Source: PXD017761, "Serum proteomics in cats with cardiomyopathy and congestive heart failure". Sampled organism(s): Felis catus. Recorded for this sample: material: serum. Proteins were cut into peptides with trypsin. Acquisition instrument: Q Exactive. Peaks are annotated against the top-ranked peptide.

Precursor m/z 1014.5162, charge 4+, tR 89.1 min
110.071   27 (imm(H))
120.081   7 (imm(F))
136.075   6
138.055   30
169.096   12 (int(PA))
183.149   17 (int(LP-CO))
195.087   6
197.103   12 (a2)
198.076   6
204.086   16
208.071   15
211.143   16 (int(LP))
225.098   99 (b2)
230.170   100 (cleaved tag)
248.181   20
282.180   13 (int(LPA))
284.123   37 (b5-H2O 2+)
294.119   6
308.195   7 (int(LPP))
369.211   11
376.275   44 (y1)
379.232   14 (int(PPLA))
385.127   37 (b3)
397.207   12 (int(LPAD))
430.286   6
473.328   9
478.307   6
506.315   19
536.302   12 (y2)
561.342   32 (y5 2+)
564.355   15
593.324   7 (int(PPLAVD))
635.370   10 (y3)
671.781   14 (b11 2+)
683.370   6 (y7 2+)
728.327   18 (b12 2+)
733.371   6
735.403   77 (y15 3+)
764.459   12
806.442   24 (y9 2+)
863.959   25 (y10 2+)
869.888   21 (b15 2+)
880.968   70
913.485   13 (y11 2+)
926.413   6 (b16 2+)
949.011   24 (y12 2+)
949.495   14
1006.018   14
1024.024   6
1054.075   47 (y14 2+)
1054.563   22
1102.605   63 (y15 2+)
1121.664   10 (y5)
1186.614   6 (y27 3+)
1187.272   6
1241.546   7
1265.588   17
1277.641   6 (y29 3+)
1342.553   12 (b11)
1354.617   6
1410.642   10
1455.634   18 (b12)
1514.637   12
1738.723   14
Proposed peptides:
1) SHC[Carbamidomethyl]ISEVERDELPADLPPLAVDFVEDK[TMT6plex]EVC[Carbamidomethyl]K[TMT6plex]: 0.99
Modifications: carbamidomethylation on C3, a TMT 6/10/11-plex tag on K27, carbamidomethylation on C30 and a TMT 6/10/11-plex tag on K31
Chemical formula: C171[13C]8H286N42[15N]2O58S2
Calculated mass: 4054.0433 Da
Error: -1.9 ppm
Precursor neutral mass: 4054.036 Da
Order not fixed by the main ion series: S1-H2, S5-E11, P13-D15, P18-L19, F23-V24, E25-D26, K27-E28